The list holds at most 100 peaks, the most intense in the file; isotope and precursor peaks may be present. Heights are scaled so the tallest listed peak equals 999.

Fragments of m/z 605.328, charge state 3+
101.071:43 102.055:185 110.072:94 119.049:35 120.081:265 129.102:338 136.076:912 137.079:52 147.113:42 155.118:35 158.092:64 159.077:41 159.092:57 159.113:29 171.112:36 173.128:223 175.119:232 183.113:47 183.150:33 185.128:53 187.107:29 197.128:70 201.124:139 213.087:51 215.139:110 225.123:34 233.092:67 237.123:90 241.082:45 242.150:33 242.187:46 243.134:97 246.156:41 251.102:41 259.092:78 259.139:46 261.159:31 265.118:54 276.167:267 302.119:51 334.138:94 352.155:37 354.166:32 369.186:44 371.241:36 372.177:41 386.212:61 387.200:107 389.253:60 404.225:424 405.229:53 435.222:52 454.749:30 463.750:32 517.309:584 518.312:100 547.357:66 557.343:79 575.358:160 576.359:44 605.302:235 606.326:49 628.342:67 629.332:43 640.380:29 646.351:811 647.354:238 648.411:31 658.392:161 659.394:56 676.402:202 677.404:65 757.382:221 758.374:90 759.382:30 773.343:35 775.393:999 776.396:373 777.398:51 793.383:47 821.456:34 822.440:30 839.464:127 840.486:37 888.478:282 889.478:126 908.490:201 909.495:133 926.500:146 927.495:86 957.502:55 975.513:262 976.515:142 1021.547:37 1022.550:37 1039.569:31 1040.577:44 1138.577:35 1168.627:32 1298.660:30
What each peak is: y1 +R at 175.12 | y2 +T at 276.17 | y3 +Q at 404.23 | y4 +L at 517.31 | y5 +E at 646.35 | y6 +E at 775.39 | y7 +L at 888.48 | y8 +S at 975.51 | y9 +Y at 1138.58 | b2 +KI at 242.19 | b3 +F at 389.25 | b5 +SV at 575.36 | b6 +T at 676.40 | b7 +Y at 839.46 | b8 +S at 926.50 | b8++ at 463.75 | b9 +L at 1039.57 | b10 +E at 1168.63 | y1-NH3 at 158.09 | y2-NH3 at 259.14 | y3-H2O at 386.21 | y3-NH3 at 387.20 | y5-H2O at 628.34 | y5-NH3 at 629.33 | y6-H2O at 757.38 | y6-NH3 at 758.37 | y8-H2O at 957.50 | b3-H2O at 371.24 | b5-H2O at 557.34 | b6-H2O at 658.39 | b7-H2O at 821.46 | b7-NH3 at 822.44 | b8-H2O at 908.49 | b8-H2O++ at 454.75 | a5 at 547.36 | a6 at 648.41 | SV-CO internal at 159.11 | VT-CO internal at 173.13 | VT-H2O internal at 183.11 | SV internal at 187.11 | VT internal at 201.12 | LE-CO internal at 215.14 | LE-H2O internal at 225.12 | YS-H2O internal at 233.09 | TY-CO internal at 237.12 | EE-H2O internal at 241.08 | LQ internal at 242.15 | LE internal at 243.13 | YS internal at 251.10 | EE internal at 259.09 | IF internal at 261.16 | TY internal at 265.12 | LEE-H2O internal at 354.17 | LEE internal at 372.18 | FSVT internal at 435.22 | immonium Q at 101.07 | immonium E at 102.06 | immonium F at 120.08 | immonium Y at 136.08 | immonium Y M+1 at 137.08 | y3 M+1 at 405.23 | y4 M+1 at 518.31 | b5 M+1 at 576.36 | y5 M+1 at 647.35 | b6-H2O M+1 at 659.39 | b6 M+1 at 677.40 | y6-NH3 M+1 at 759.38 | y6 M+1 at 776.40 | y6 M+2 at 777.40 | y7 M+1 at 889.48 | b8-H2O M+1 at 909.50 | b8 M+1 at 927.50 | y8 M+1 at 976.52
Candidates:
1) KIFSVTYSLEELQTR	99%
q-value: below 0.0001
Order taken from the database: K1-I2, S4-V5

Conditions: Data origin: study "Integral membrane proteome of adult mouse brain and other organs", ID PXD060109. Sample origin: Mus musculus. Sample conditions: genotype: wild type; material: bladder; extract: integral membrane fraction (carbonate-extracted); time: adult. Enzyme: trypsin.